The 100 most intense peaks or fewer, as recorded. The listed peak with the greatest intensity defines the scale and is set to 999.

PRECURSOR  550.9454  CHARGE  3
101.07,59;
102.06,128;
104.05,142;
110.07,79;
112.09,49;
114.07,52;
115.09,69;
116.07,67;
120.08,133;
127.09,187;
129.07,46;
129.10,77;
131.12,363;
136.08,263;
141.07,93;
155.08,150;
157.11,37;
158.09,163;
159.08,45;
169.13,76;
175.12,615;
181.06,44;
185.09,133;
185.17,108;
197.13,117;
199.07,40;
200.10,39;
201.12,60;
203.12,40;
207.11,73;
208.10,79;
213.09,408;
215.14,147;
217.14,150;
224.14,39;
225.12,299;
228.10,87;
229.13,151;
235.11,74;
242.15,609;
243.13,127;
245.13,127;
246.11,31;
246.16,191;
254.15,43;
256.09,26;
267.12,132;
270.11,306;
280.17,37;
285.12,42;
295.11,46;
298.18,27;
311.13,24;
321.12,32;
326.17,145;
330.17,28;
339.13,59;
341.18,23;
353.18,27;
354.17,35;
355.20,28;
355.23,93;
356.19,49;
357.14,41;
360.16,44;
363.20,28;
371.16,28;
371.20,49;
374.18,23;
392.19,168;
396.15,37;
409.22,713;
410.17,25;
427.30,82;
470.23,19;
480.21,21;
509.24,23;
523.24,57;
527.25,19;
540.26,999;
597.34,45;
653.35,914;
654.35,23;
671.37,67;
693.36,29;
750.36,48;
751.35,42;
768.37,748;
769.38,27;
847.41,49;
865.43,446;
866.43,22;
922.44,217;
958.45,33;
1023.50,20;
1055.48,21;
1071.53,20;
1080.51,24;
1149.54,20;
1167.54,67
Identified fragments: 540.26 y4 | 653.35 y5 | 768.37 y6 | 409.22 y3 | 175.12 y1 | 242.15 b2 | 865.43 y7 | 213.09 int(PD) | 270.11 int(GPD) | 225.12 b2-NH3 | 136.08 imm Y | 922.44 y8 | 246.16 y2 | 127.09 int(GP-CO) | 392.19 y3-NH3 | 158.09 y1-NH3 | 229.13 y2-NH3 | 155.08 int(GP) | 217.14 int(LM-CO) | 215.14 int(LE-CO) | 326.17 int(PDL) | 104.05 imm M | 185.09 int(PD-CO) | 267.12 int(MY-CO) | 102.06 imm E | 243.13 int(LE) | 245.13 int(LM) | 141.07 int(GT-H2O) | 355.23 b3 | 228.10 int(SGT-H2O) | 235.11 int(YA) | 207.11 int(YA-CO) | 1167.54 y11 | 101.07 imm Q | 523.24 y4-NH3 | 112.09 imm R-NH3 | 847.41 y7-H2O | 750.36 y6-H2O | 295.11 int(MY) | 159.08 int(GT) | 360.16 int(DLM) | 751.35 y6-NH3 | 224.14 b2-H2O | 157.11 y1-H2O | 246.11 int(SGT) | 371.16 int(TGPD) | 330.17 int(LES) | 769.38 y6 13C | 1080.51 y10 | 654.35 y5 13C | 866.43 y7 13C | 1023.50 y9 | 1149.54 y11-H2O
Putative peptide: LQLESGTGPDLMYAR (0.99)
PTMs: none
Elemental formula: C71H115N19O24S
Theoretical neutral mass: 1649.8083 Da
Mass error: +3.7 ppm
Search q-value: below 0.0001
Protein match: Probable sugar-binding periplasmic protein (HMPREF9195_00152, A0AA87NSF0)
Protein positions: 80-94
Measured neutral mass: 1649.814 Da

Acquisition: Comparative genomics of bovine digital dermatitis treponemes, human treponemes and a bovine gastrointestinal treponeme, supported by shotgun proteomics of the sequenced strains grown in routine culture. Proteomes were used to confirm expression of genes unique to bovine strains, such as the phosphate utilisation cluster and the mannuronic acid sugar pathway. Experimental condition: material: cell pellet. enzyme=trypsin. The instrument was Q Exactive.